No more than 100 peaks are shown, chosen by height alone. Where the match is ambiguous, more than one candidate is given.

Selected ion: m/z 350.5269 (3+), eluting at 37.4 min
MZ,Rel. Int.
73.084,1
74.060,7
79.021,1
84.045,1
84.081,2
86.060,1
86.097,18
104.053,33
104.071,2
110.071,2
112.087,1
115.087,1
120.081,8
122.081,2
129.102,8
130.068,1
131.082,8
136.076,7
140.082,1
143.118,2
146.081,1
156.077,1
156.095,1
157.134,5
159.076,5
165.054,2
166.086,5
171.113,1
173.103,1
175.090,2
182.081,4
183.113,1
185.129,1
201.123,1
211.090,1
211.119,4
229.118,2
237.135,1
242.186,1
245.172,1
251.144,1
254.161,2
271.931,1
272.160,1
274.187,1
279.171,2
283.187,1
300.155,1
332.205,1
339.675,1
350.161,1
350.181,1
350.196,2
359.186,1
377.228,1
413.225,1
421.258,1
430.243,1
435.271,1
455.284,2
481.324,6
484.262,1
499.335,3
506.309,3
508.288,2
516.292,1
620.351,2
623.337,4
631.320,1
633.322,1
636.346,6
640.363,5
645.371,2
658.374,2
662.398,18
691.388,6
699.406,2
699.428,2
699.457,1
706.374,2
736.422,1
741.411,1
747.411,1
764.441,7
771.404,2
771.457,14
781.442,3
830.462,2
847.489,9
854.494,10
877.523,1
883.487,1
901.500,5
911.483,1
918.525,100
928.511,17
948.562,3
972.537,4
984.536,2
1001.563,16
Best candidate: MARANARLF
P(correct): 99%
Mods: none; Error: -1.1 ppm; Explained intensity: 47%; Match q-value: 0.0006; Measured neutral mass: 1048.559 Da
Fragment assignments: immonium L/I = 86.097, immonium M = 104.053, immonium R-NH3 = 112.087, immonium F = 120.081, y1 = 166.086, a2 = 175.090, y2 = 279.171, b3 = 359.186, int(ARAN) = 413.225, y3 = 435.271, y4 = 506.309, y5 = 620.351, y6 = 691.388, b7 = 771.404, y7-NH3 = 830.462, y7 = 847.489, y8-NH3 = 901.500, y8 = 918.525
Probably co-isolated: VAIKQFRSV (3+, m/z 349.88): b2 = 171.113, y4 = 508.288, y5 = 636.346, y6 = 764.441, y7 = 877.523, y8 = 948.562

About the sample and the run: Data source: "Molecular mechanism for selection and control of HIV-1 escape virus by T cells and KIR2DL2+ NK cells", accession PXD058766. Species in the dataset: Homo sapiens and Human immunodeficiency virus 1. Conditions of this sample: strain: CD4.221-C*12:02; material: B lymphoblastoid cells; treatment: HIV-1 NL4-3 PolV472A infection; genotype: virus Pol V472A mutant; time: 3 days post infection; extract: HLA class I peptides (W6/32 immunoprecipitation); fraction: odd fraction pool. Prep note: protease digestion skipped. Instrument of acquisition: Q Exactive HF.